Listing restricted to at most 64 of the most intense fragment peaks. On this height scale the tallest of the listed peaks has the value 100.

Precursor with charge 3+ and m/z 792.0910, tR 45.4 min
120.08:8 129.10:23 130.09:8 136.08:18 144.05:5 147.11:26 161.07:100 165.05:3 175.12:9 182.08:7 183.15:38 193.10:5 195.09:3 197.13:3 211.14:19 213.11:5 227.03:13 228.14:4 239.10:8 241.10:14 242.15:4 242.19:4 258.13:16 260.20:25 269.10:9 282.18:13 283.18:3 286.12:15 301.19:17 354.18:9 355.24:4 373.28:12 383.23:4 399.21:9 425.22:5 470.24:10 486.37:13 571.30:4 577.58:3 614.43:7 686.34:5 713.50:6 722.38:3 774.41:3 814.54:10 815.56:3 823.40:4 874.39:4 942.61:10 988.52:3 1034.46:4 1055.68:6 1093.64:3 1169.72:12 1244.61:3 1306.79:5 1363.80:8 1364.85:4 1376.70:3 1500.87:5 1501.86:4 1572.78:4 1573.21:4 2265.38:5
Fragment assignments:
147.11	y1
260.20	y2
373.28	y3
486.37	y4
614.43	y5
713.50	y6
814.54	y7
942.61	y8
1055.68	y9
1169.72	y10
1306.79	y11
1363.80	y12
1500.87	y13
988.52	y18++
286.12	b2
399.21	b3
470.24	b4
571.30	b5
874.39	b8
129.10	y1-H2O
130.09	y1-NH3
242.19	y2-H2O
161.07	a1
258.13	a2
183.15	int PL-CO
195.09	int HG
211.14	int PL
228.14	int NL
242.15	int LQ
282.18	int PLA
355.24	int QLL
383.23	int PLAT
Suggested sequence: (+57.02)-MPLATSTDHGHNLQTVQLLIK - fair, 70%; alternatively anything else - speculative, 30%
Measured neutral mass: 2373.251 Da

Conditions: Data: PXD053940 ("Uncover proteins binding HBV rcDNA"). In terms of species, the sample is from Homo sapiens. Sample conditions: strain: HepG2-NTCP-K7; material: cell extract; time: 5 min; extract: streptavidin bead pull-down, urea elution. The protease here was trypsin. Mass spectrometer: Orbitrap Exploris 480. Fragmentation method: HCD.